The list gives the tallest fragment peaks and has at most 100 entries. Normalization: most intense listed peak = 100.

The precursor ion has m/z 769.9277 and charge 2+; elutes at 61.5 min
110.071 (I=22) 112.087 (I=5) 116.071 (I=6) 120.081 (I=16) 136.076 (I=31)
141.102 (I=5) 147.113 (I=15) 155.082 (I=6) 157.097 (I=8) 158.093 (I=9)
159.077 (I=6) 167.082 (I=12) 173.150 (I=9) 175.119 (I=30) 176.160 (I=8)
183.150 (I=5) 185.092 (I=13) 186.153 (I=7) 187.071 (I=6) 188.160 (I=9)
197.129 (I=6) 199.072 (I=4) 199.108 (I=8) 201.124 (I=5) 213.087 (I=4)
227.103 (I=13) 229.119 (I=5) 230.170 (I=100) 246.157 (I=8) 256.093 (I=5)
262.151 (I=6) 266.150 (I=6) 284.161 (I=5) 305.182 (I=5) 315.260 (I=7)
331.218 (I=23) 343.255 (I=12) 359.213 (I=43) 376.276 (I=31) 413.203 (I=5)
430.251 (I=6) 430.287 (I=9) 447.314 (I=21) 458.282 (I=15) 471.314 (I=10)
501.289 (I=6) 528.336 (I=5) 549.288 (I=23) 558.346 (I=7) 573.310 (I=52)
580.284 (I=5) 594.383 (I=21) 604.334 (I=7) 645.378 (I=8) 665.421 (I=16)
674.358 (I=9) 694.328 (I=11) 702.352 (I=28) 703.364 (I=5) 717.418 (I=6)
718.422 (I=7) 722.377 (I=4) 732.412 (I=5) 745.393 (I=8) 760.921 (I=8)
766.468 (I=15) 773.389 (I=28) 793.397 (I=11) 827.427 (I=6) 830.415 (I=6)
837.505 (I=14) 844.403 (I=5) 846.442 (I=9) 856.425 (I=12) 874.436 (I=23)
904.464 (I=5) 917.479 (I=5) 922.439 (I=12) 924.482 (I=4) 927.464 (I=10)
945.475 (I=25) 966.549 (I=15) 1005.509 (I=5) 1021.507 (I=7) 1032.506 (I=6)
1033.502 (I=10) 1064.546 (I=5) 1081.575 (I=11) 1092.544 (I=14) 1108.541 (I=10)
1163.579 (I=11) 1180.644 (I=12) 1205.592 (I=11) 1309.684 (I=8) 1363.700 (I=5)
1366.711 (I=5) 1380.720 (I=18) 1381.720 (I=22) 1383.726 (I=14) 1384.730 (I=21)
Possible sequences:
1) (tmt)-EVDEATAFAK(tmt) (firm)
Modified residues: a TMT 6/10/11-plex tag on the N-terminus and a TMT 6/10/11-plex tag on K10; Calculated mass: 1537.8394 Da; Intensity explained: 49%; Bond coverage: 9 of 9; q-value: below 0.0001; From protein: Pyruvate dehydrogenase E1 component subunit alpha (Pdha1, Q7KVX1); Protein's organism: Drosophila melanogaster; Measured neutral mass: 1537.841 Da; Order not shown by the fragments: none
Fragment matches: 120.081: imm F, 230.170: whole tag, 331.218: a1, 359.213: b1, 376.276: y1, 430.287: a2, 447.314: y2, 458.282: b2, 573.310: b3, 594.383: y3, 665.421: y4, 674.358: a4, 702.352: b4, 745.393: a5, 760.921: precursor-H2O²⁺, 766.468: y5, 773.389: b5, 837.505: y6, 846.442: a6, 856.425: b6-H2O, 874.436: b6, 917.479: a7, 927.464: b7-H2O, 945.475: b7, 966.549: y7, 1064.546: y8-NH3, 1081.575: y8, 1092.544: b8, 1163.579: b9, 1180.644: y9

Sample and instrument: organism=Drosophila melanogaster. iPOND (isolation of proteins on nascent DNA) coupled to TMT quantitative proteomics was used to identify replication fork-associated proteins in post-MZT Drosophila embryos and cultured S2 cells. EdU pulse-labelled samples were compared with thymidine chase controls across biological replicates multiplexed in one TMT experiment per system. Sample details: extract: iPOND streptavidin pull-down of EdU-labelled nascent chromatin; multiplexed conditions: EdU pulse and thymidine chase replicates. Protein digestion was performed with trypsin. How were the ions fragmented? By HCD.